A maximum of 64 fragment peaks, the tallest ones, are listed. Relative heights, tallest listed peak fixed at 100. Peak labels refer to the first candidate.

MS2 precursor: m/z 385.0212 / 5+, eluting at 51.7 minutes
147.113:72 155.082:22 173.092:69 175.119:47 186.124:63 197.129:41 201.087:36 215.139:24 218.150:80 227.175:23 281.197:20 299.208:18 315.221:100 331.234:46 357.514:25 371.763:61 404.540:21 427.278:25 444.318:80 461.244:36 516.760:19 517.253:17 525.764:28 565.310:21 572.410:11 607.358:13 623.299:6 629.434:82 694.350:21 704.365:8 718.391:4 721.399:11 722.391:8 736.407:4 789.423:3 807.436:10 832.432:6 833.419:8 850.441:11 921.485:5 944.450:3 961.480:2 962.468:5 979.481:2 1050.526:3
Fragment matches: 147.113 (y1) | 218.150 (y2) | 331.234 (y3) | 444.318 (y4) | 572.410 (y5) | 629.434 (y6) | 315.221 (y6++) | 371.763 (y7++) | 201.087 (b2) | 565.310 (b5) | 694.350 (b6) | 807.436 (b7) | 921.485 (b8) | 461.244 (b8++) | 1050.526 (b9) | 525.764 (b9++) | 427.278 (y8-H2O++) | 789.423 (b7-H2O) | 516.760 (b9-H2O++) | 517.253 (b9-NH3++) | 173.092 (a2) | 186.124 (int(GK)) | 227.175 (int(LL)) | 299.208 (int(IGK))
First choice: AEKVHELNEEIGKLLAK
Reliability: firm, 99%
Formula: C85H145N23O27
Theoretical neutral mass: 1920.0680 Da
Protein match: Putative RNA-binding protein Luc7-like 1 (Luc7l, Q9CYI4)
Residues: 123-139
Taxon: Mus musculus
Precursor neutral mass: 1920.070 Da
Order not shown by the fragments: A1-E2, K3-H5

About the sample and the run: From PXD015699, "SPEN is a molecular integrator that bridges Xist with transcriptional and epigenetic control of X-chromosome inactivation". The sample was taken from Mus musculus. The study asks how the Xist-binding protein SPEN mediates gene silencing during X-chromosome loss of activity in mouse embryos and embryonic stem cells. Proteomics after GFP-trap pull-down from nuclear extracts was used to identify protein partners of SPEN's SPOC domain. The sample: material: nuclear extract; extract: GFP-trap immunoprecipitate. Enzyme used for proteolysis: trypsin. Spectra were recorded on Q Exactive HF-X using HCD fragmentation.